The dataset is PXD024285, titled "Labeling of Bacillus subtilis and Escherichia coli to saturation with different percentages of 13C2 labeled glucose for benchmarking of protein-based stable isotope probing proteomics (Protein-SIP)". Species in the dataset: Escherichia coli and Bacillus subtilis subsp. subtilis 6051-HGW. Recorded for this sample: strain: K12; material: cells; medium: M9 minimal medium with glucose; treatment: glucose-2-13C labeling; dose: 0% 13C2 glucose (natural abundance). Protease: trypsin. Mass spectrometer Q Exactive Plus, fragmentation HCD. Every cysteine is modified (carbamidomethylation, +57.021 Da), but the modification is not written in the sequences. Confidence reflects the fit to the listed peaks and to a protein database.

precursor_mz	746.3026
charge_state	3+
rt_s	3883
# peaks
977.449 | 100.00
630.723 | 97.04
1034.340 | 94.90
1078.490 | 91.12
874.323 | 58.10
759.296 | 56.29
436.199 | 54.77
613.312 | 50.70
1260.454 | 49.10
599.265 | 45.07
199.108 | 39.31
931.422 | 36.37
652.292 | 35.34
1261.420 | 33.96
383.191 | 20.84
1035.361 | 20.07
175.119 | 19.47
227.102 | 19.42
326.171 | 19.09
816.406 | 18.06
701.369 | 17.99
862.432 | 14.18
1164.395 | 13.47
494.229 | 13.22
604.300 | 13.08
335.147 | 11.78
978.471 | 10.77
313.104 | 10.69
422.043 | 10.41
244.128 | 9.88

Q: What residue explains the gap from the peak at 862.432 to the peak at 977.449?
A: Here the gap is 115.017, a match for aspartate (D) with its residue mass of 115.027.

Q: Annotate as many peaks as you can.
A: {"y1": 175.119, "internal PE-28": 199.108, "internal PE": 227.102, "internal PLD": 326.171, "y2": 335.147, "internal GPLD": 383.191, "y3": 436.199, "b4": 494.229, "y4": 599.265, "y9^2": 630.723, "b6": 652.292, "y5": 759.296, "b8": 862.432, "y6": 874.323, "b9": 977.449, "y7": 1034.340, "y9": 1260.454}

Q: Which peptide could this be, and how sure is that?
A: YKSDTGPLDPECDCYTCR, near certain

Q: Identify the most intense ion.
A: Peak m/z 977.449 -> b9: the first 9 residues (YKSDTGPLD), charge 1+.